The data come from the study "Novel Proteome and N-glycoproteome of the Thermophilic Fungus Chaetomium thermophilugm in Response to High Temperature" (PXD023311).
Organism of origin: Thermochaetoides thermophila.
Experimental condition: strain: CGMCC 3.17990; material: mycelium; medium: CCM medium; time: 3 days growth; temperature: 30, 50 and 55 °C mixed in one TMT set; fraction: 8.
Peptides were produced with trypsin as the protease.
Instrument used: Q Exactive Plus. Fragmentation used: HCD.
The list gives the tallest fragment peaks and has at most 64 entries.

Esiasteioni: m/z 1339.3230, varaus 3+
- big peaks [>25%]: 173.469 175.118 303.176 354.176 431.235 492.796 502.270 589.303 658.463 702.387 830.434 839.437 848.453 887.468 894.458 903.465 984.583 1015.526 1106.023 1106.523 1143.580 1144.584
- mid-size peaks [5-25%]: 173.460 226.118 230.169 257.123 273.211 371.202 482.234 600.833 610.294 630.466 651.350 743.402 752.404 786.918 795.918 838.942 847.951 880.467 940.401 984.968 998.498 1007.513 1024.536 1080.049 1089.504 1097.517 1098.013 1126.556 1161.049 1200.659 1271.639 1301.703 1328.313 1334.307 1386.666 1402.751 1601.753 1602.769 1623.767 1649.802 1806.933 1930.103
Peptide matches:
#1 [TMT6plex]-AK[TMT6plex]PNDSETTTSSQPQQQQSQDQQQGQLSAQQR: 0.99
Mods: a TMT 6/10/11-plex tag on the N-terminus and a TMT 6/10/11-plex tag on K2
Chemical formula: C156[13C]8H269N51[15N]2O64
Explained intensity: 80%
Bonds covered: 22 of 31
Source protein: Mitochondrial respiratory chain complexes assembly protein rca1-like protein (CTHT_0029080, G0S820)
Protein positions: 170-201
Observed mass: 4014.947 Da
Annotation: 175.12 (y1), 226.12 (internal QP), 230.17 (whole tag), 257.12 (internal QQ), 273.21 (a1), 303.18 (y2), 354.18 (internal QPQ), 431.24 (y3), 482.23 (internal QPQQ), 492.80 (b5(2+)), 502.27 (y4), 589.30 (y5), 600.83 (b7(2+)), 610.29 (internal PQQQQ), 630.47 (a2), 651.35 (b8(2+)), 658.46 (b2), 702.39 (y6), 743.40 (b10-H2O(2+)), 752.40 (b10(2+)), 786.92 (b11-H2O(2+)), 795.92 (b11(2+)), 839.44 (b12(2+)), 887.47 (y8), 894.46 (b13-H2O(2+)), 903.47 (b13(2+)), 984.58 (b5), 998.50 (y9-NH3), 1007.51 (b15-NH3(2+)), 1015.53 (y9), 1080.05 (b16(2+)), 1097.52 (y19-NH3(2+)), 1098.01 (y19-NH3(2+) 13C), 1106.02 (y19(2+)), 1106.52 (y19(2+) 13C), 1126.56 (y10-NH3), 1143.58 (y10), 1144.58 (y10 13C), 1161.05 (y20-H2O(2+)), 1200.66 (b7), 1271.64 (y11), 1301.70 (b8), 1386.67 (y12), 1402.75 (b9), 1601.75 (y14), 1602.77 (y14 13C)